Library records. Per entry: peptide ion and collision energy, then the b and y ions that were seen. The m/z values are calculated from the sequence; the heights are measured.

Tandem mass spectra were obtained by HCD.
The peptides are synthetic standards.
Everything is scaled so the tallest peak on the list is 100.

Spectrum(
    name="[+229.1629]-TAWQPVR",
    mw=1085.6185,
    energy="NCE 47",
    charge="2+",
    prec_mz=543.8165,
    peak_list=[(175.119, 95, "y1"), (274.187, 3, "y2"), (331.218, 38, "b1"), (371.240, 34, "y3"), (402.255, 100, "b2"), (499.299, 5, "y4"), (588.334, 49, "b3"), (685.378, 6, "y5"), (716.393, 29, "b4"), (756.415, 8, "y6"), (813.446, 2, "b5")]
)

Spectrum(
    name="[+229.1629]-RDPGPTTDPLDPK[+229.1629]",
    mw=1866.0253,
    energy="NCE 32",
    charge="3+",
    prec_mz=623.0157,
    peak_list=[(237.168, 3, "y2++"), (251.153, 4, "b2++"), (328.190, 2, "b4++"), (376.276, 10, "y1"), (386.271, 1, "b1"), (399.750, 5, "y5++"), (427.240, 2, "b6++"), (473.328, 86, "y2"), (477.764, 2, "b7++"), (501.298, 14, "b2"), (535.277, 100, "b8++"), (583.804, 5, "b9++"), (588.355, 9, "y3"), (640.346, 5, "b10++"), (655.372, 1, "b4"), (683.874, 4, "y11++"), (697.859, 31, "b11++"), (701.440, 2, "y4"), (798.492, 27, "y5"), (1069.548, 8, "b8"), (1394.711, 2, "b11")]
)

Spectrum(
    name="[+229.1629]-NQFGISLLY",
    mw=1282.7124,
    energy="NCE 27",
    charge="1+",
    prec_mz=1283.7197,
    peak_list=[(344.213, 5, "b1"), (472.272, 15, "b2"), (619.340, 22, "b3"), (676.362, 17, "b4"), (789.446, 57, "b5"), (876.478, 39, "b6"), (940.514, 2, "y8"), (989.562, 64, "b7"), (1102.646, 100, "b8")]
)

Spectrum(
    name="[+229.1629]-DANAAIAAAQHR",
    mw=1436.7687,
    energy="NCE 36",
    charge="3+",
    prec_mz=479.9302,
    peak_list=[(175.119, 20, "y1"), (256.140, 5, "y4++"), (291.659, 7, "y5++"), (312.178, 8, "y2"), (327.178, 8, "y6++"), (345.197, 6, "b1"), (383.720, 2, "y7++"), (416.234, 8, "b2"), (440.236, 10, "y3"), (511.274, 25, "y4"), (530.277, 45, "b3"), (582.311, 48, "y5"), (601.314, 78, "b4"), (653.348, 74, "y6"), (672.351, 100, "b5"), (766.432, 23, "y7"), (785.435, 8, "b6"), (837.469, 3, "y8"), (856.473, 2, "b7")]
)

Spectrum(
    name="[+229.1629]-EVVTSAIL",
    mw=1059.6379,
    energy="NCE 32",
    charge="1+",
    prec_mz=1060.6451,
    peak_list=[(359.213, 38, "b1"), (458.281, 71, "b2"), (557.350, 77, "b3"), (658.397, 49, "b4"), (745.429, 62, "b5"), (816.466, 100, "b6"), (929.551, 64, "b7")]
)

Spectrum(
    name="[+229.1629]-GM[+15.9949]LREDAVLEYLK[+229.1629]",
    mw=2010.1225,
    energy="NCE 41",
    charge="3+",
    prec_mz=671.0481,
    peak_list=[(287.192, 6, "b1"), (352.210, 3, "b4++"), (376.276, 100, "y1"), (434.227, 9, "b2"), (474.245, 26, "b6++"), (489.360, 66, "y2"), (497.313, 3, "y6++"), (509.763, 7, "b7++"), (547.311, 4, "b3"), (559.297, 6, "b8++"), (615.839, 3, "b9++"), (652.423, 72, "y3"), (680.361, 12, "b10++"), (732.917, 9, "y10++"), (781.466, 51, "y4"), (789.459, 16, "y11++"), (894.550, 38, "y5"), (993.618, 12, "y6"), (1064.655, 29, "y7"), (1179.682, 4, "y8"), (1308.725, 3, "y9"), (1359.714, 3, "b10"), (1635.861, 7, "b12")]
)

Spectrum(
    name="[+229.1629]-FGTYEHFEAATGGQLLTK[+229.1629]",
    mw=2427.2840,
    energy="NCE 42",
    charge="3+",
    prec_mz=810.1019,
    peak_list=[(376.276, 35, "y1"), (377.239, 7, "b1"), (434.260, 6, "b2"), (477.323, 43, "y2"), (482.740, 91, "b6++"), (535.308, 27, "b3"), (556.274, 16, "b7++"), (590.407, 26, "y3"), (620.795, 29, "b8++"), (656.314, 11, "b9++"), (691.833, 2, "b10++"), (698.371, 30, "b4"), (703.492, 12, "y4"), (827.414, 100, "b5"), (888.572, 4, "y6"), (945.593, 7, "y7"), (964.473, 11, "b6"), (1046.641, 3, "y8"), (1111.541, 2, "b7"), (1117.678, 1, "y9"), (1240.584, 1, "b8")]
)

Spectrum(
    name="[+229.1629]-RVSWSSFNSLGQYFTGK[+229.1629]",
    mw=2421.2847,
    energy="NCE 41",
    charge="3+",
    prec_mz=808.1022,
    peak_list=[(193.639, 4, "b1++"), (286.690, 2, "b3++"), (376.276, 50, "y1"), (379.729, 2, "b4++"), (386.271, 19, "b1"), (423.245, 12, "b5++"), (433.297, 94, "y2"), (466.761, 27, "b6++"), (485.340, 2, "b2"), (534.345, 100, "y3"), (540.295, 25, "b7++"), (572.372, 5, "b3"), (597.317, 69, "b8++"), (640.833, 27, "b9++"), (681.413, 60, "y4"), (697.375, 4, "b10++"), (725.886, 10, "b11++"), (758.451, 5, "b4"), (844.477, 25, "y5"), (845.483, 16, "b5"), (932.515, 22, "b6"), (1029.557, 10, "y7"), (1079.583, 15, "b7"), (1193.626, 14, "b8"), (1280.658, 10, "b9"), (1393.743, 3, "b10"), (1450.764, 6, "b11"), (1578.823, 3, "b12")]
)

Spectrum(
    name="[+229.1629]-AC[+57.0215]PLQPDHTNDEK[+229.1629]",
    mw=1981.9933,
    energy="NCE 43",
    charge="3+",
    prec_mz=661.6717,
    peak_list=[(301.207, 21, "b1"), (376.276, 21, "y1"), (461.238, 100, "b2"), (486.751, 5, "y6++"), (505.318, 32, "y2"), (558.291, 11, "b3"), (574.790, 3, "b8++"), (592.791, 2, "y8++"), (620.345, 12, "y3"), (671.375, 33, "b4"), (734.388, 20, "y4"), (799.433, 30, "b5"), (835.436, 20, "y5"), (972.495, 5, "y6"), (1011.513, 11, "b7"), (1087.522, 2, "y7"), (1184.574, 4, "y8")]
)

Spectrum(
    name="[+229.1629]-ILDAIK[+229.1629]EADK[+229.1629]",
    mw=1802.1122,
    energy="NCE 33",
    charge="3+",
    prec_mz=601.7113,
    peak_list=[(343.254, 20, "b1"), (376.276, 46, "y1"), (456.338, 8, "b2"), (491.303, 5, "y2"), (524.824, 12, "y5++"), (556.876, 14, "b6++"), (562.340, 11, "y3"), (571.365, 48, "b3"), (581.366, 6, "y6++"), (616.884, 100, "y7++"), (621.397, 21, "b7++"), (642.402, 6, "b4"), (656.916, 8, "b8++"), (674.398, 15, "y8++"), (691.382, 7, "y4"), (714.429, 37, "b9++"), (730.940, 33, "y9++"), (755.486, 3, "b5")]
)

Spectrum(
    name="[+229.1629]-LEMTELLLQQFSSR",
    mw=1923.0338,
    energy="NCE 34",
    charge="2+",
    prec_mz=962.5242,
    peak_list=[(175.119, 34, "y1"), (262.151, 10, "y2"), (343.254, 90, "b1"), (349.183, 13, "y3"), (472.297, 100, "b2"), (496.251, 20, "y4"), (603.337, 43, "b3"), (624.310, 22, "y5"), (704.385, 25, "b4"), (752.369, 30, "y6"), (833.428, 51, "b5"), (865.453, 37, "y7"), (946.512, 70, "b6"), (978.537, 31, "y8"), (1059.596, 54, "b7"), (1091.621, 29, "y9"), (1172.680, 27, "b8"), (1220.663, 13, "y10"), (1300.738, 13, "b9"), (1321.711, 21, "y11"), (1428.797, 4, "b10"), (1452.752, 23, "y12"), (1581.794, 21, "y13")]
)

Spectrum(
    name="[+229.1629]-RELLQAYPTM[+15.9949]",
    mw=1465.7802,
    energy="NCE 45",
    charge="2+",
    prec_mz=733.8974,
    peak_list=[(166.053, 64, "y1"), (267.101, 66, "y2"), (364.154, 21, "y3"), (435.274, 100, "b5++"), (470.793, 29, "b6++"), (552.324, 8, "b7++"), (628.398, 11, "b3"), (741.482, 24, "b4"), (869.541, 41, "b5"), (940.578, 23, "b6"), (1103.641, 6, "b7")]
)

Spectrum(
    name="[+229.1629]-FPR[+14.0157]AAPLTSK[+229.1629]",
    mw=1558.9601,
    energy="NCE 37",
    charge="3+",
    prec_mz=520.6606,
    peak_list=[(282.681, 3, "y3++"), (322.708, 18, "b3++"), (358.226, 9, "b4++"), (376.276, 28, "y1"), (377.239, 49, "b1"), (387.750, 21, "y5++"), (393.745, 15, "b5++"), (423.268, 2, "y6++"), (442.271, 8, "b6++"), (463.308, 57, "y2"), (474.291, 3, "b2"), (498.813, 8, "b7++"), (549.337, 7, "b8++"), (564.355, 100, "y3"), (592.372, 16, "y9++"), (644.408, 3, "b3"), (677.440, 31, "y4"), (715.445, 3, "b4"), (774.492, 41, "y5"), (786.482, 4, "b5"), (845.529, 6, "y6"), (916.567, 5, "y7"), (996.619, 2, "b7"), (1097.667, 2, "b8"), (1184.699, 2, "b9")]
)

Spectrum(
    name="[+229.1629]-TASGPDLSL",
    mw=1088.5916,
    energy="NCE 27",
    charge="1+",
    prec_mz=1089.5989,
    peak_list=[(331.218, 14, "b1"), (402.255, 29, "b2"), (489.287, 32, "b3"), (544.298, 4, "y5"), (546.308, 25, "b4"), (601.319, 4, "y6"), (643.361, 1, "b5"), (688.351, 3, "y7"), (758.388, 100, "b6"), (759.388, 5, "y8"), (871.472, 48, "b7"), (958.504, 36, "b8")]
)